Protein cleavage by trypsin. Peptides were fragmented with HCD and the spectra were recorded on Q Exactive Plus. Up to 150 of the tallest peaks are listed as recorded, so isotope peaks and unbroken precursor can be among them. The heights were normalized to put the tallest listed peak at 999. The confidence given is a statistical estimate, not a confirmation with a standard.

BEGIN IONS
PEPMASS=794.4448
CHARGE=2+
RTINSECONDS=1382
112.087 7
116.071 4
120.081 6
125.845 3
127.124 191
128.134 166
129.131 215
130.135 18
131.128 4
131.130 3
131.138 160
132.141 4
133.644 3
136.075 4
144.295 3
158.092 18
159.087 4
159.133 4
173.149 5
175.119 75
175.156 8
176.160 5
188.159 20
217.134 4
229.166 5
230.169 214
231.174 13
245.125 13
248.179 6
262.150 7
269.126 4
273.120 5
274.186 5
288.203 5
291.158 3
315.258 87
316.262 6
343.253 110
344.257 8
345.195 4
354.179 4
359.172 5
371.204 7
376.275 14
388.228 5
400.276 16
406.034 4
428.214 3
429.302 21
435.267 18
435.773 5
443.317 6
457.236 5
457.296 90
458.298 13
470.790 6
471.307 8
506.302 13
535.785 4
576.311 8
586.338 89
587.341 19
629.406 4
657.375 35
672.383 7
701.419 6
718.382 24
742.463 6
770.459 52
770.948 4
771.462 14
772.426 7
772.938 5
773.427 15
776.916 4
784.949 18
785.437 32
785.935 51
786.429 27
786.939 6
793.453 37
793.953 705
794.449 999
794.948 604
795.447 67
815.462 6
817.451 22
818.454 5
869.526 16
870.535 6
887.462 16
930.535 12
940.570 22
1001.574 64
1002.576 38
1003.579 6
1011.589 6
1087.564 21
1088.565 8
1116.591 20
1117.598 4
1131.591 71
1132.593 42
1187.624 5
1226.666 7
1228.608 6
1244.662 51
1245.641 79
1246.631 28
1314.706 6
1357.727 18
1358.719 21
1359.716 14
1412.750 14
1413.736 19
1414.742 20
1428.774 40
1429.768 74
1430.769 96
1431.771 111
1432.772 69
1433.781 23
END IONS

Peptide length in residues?
Residue count: 12.

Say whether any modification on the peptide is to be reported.
Affirmative: a TMT 6/10/11-plex tag on the N-terminus.

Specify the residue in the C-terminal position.
Arginine (R)

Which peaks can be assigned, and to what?
y1 +R (175.119); y2 +V (274.186); y3 +N (388.228); y6 +GNI (672.383); y7 +T (773.427); y8 +N (887.462); y10 +PF (1131.591); y11 +N (1245.641); b1 +[TMT6plex]-L (343.253); b2 +N (457.296); b4 +PF (701.419); b5 +N (815.462); b8 +TGN (1087.564); b10 +IN (1314.706); y1-NH3 (158.092); y3-NH3 (371.204); y11-NH3 (1228.608); a1 (315.258); a2 (429.302); parent-H2O 2+ (785.437); parent-NH3 2+ (785.935); parent 2+ (794.449); int NTG (273.120); int NPF (359.172); Imm-R-NH3 (112.087); Imm-F (120.081); intact tag (230.169); reporter ion (127.124); reporter ion (128.134); reporter ion (129.131); reporter ion (130.135); reporter ion (131.138); reporter ion 13C (132.141); intact tag 13C (231.174); a1 13C (316.262); b1 13C (344.257); b2 13C (458.298); parent 2+ 13C (794.948); parent 2+ 13C2 (795.447); b8 13C (1088.565); y10 13C (1132.593)

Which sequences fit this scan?
1. [TMT6plex]-LNPFNTGNINVR - 0.99

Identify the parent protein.
Neutral zinc metallopeptidase (EKJ_19010, A0A3T1CJ68), residues 5 to 16 (not unique: other genes encoding it, 1).